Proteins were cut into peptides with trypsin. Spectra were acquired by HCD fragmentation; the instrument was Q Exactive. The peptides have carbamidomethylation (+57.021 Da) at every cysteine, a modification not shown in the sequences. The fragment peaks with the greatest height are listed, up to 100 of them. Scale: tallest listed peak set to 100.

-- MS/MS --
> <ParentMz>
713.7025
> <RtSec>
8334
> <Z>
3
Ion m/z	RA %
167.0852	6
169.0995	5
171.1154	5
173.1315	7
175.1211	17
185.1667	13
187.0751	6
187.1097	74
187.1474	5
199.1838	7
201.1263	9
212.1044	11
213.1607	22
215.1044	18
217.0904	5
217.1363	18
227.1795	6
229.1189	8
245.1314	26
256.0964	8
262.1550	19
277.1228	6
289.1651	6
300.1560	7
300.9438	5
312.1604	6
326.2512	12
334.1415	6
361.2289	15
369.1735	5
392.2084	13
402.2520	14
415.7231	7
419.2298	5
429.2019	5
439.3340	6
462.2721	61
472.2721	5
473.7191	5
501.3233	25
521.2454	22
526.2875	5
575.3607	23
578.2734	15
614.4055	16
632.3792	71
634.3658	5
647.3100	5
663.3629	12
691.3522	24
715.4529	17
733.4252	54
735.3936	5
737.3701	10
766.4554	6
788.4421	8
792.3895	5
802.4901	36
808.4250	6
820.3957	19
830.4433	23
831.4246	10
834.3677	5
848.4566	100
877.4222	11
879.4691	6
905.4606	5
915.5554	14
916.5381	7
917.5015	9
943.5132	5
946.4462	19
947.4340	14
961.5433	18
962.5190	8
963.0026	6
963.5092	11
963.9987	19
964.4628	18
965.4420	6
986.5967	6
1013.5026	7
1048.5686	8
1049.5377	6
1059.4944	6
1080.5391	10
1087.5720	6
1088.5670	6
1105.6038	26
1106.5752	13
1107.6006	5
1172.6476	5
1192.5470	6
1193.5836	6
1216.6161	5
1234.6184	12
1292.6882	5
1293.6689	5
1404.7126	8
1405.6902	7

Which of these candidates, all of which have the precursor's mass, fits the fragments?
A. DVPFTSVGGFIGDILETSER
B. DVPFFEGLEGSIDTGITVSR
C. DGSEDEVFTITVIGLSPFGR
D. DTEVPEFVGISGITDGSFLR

B fits best.

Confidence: near certain
Fragment ions:
- y1, 175.1211
- y2, 262.1550
- y3, 361.2289
- y4, 462.2721
- y5, 575.3607
- y6, 632.3792
- y7, 733.4252
- y8, 848.4566
- y9, 961.5433
- y10, 1048.5686
- y11, 1105.6038
- y12, 1234.6184
- y14, 1404.7126
- y18(2+), 963.0026
- b2, 215.1044
- b3, 312.1604
- y2-17, 245.1314
- y8-18, 830.4433
- y8-17, 831.4246
- y8-18(2+), 415.7231
- y9-18, 943.5132
- y9-18(2+), 472.2721
- y11-18, 1087.5720
- y11-17, 1088.5670
- y12-18, 1216.6161
- y17-18(2+), 905.4606
- a2, 187.1097
- internal-GL, 171.1154
- internal-SI-28, 173.1315
- internal-EG, 187.0751
- internal-SI, 201.1263
- internal-ID, 229.1189
- internal-FE, 277.1228
- internal-EGL, 300.1560
- internal-FEG, 334.1415
- internal-EGLE, 429.2019
- internal-PFFE, 521.2454
- internal-PFFEGL, 691.3522
- y18(2+) isotope, 963.5092